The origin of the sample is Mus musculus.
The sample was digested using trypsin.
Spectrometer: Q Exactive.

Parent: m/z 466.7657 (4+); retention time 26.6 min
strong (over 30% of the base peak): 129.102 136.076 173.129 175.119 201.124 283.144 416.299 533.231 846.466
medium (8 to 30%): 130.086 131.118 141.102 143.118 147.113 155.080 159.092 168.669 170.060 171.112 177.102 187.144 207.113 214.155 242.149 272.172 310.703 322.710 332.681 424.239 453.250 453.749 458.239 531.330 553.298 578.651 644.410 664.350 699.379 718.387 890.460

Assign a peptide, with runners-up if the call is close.
- LQIRHEQISDLDRLK, probability 99%

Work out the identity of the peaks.
y1: 147.113
y3: 416.299
y4: 531.330
y5: 644.410
y5++: 322.710
y7: 846.466
b2: 242.149
b7++: 453.250
y1-H2O: 129.102
y1-NH3: 130.086
a2: 214.155
b7++ 13C: 453.749

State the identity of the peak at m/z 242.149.
The signal at m/z 242.149 is annotated b2: the first 2 residues (LQ), charge 1+.

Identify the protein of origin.
Tripeptidyl-peptidase 2 (Tpp2, Q64514), residues 890 to 904.